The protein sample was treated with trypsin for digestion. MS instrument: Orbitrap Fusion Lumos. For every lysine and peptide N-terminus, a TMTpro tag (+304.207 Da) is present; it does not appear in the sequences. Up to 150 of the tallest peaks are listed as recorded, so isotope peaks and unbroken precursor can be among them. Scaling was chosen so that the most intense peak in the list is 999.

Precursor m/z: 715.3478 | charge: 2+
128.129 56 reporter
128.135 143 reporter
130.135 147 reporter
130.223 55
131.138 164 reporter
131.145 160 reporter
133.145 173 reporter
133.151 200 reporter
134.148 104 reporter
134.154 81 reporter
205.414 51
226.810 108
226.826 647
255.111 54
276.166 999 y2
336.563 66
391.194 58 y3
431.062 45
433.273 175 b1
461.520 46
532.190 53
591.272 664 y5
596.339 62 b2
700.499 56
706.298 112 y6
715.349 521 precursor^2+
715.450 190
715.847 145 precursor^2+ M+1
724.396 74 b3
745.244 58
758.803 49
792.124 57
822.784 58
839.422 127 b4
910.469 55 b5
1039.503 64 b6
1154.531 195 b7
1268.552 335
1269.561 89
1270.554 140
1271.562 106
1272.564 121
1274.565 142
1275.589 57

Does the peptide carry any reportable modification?
Yes. To report: deamidation on N4.

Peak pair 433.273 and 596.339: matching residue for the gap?
The match is tyrosine (Y): gap 163.066, residue mass 163.063.

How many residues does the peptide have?
The peptide has 9 residues.

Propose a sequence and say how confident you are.
QYQN[Deamidated]AEDTR
Estimated confidence: 0.99

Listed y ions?
y2, y3, y5 and y6.